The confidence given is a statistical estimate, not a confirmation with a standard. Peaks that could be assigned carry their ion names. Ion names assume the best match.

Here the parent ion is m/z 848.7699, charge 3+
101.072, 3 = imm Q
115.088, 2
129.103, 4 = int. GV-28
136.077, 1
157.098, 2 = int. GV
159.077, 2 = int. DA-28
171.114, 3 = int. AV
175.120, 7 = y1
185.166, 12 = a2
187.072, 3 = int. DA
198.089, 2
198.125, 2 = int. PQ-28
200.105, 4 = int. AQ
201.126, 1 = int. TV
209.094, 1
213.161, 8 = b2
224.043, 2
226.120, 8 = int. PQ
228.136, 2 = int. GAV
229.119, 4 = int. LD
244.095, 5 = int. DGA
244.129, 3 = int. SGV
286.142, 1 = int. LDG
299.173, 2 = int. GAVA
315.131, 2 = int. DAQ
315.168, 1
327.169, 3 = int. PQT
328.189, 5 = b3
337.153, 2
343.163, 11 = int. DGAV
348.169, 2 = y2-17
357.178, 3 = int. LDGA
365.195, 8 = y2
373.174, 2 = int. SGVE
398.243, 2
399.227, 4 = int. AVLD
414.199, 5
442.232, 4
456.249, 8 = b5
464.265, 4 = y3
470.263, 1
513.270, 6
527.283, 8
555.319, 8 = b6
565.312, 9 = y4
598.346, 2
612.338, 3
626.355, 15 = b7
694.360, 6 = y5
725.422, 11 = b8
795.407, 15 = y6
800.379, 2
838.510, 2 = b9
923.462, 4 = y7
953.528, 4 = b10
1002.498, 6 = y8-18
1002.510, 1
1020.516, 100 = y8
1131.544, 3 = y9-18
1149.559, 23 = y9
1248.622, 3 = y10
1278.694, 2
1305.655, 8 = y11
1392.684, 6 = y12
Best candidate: VLDGAVAVLDAQSGVEPQTETVW(+3.99)R
Confidence: strong
Modified residues: oxidation to kynurenine on W23; Formula: C110H178N30O39; Calculated monoisotopic mass: 2543.2867 Da; Error: +0.4 ppm; Explained intensity: 88%; Bonds covered: 20 of 23; Protein's organism: Bacillus subtilis; Precursor neutral mass: 2543.288 Da; Residues the ladder does not order: V1-L2, G4-A5, A11-Q12

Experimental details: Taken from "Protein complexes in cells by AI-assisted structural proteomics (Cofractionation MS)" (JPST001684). The sample originates from Bacillus subtilis subsp. subtilis str. 168. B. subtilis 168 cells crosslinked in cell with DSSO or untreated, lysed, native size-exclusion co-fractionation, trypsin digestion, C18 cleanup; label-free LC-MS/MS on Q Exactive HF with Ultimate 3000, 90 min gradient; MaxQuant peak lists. Recorded for this sample: strain: 168. The digestion used trypsin.